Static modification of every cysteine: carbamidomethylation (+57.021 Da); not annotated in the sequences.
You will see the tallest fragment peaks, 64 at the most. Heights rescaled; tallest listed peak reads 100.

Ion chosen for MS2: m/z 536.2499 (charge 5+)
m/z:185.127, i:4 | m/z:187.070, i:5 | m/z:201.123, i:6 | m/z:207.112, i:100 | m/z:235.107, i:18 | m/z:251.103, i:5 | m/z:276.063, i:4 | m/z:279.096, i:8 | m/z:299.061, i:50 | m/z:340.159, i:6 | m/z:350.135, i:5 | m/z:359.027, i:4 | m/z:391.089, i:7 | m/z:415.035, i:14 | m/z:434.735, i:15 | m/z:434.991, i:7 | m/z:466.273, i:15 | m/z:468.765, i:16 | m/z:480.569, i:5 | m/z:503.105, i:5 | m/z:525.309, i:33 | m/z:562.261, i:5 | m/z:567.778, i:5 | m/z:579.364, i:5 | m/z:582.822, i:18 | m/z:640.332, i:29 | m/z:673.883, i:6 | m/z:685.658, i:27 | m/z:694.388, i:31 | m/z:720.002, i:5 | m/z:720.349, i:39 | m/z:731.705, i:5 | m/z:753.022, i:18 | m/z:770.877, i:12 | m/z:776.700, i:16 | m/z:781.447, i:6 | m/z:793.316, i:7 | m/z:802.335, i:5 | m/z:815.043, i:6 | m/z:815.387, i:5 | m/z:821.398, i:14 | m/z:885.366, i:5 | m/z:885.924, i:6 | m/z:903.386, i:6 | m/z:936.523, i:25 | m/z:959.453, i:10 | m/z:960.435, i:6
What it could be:
1. AYDATTHFETTCDDIK(+114.04)DIYKR 0.99
Modifications: a diglycine remnant of ubiquitin on K16
Monoisotopic mass: 2676.2126 Da
Precursor mass error: +0.2 ppm
Intensity explained: 74%
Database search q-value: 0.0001
Protein's organism: Mus musculus
Measured neutral mass: 2676.213 Da
Residues the ladder does not order: A1-Y2, Y19-R21
Peaks accounted for:
207.112,a2+
720.349,y10++
525.309,y7++
694.388,y5+
640.332,y9++
685.658,y15+++
936.523,y6+
753.022,y17+++
582.822,y8++
235.107,b2+
468.765,y6++
776.700,y18+++
466.273,y3+
821.398,y12++
770.877,y11++
959.453,y14++
279.096,internal-YD
391.089,internal-CDD
885.924,y13++
815.043,y19+++
340.159,internal-TTH
480.569,y10+++
187.070,internal-DA
579.364,y4+
350.135,b3+
251.103,internal-YD-CO
276.063,internal-CD

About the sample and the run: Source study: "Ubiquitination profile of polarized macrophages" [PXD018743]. The biological material was derived from Mus musculus. Recorded for this sample: material: macrophages; treatment: lipopolysaccharide; extract: K-ε-GG ubiquitin remnant peptide enrichment. The enzyme used for digestion was trypsin. Spectra were recorded on Q Exactive using HCD fragmentation.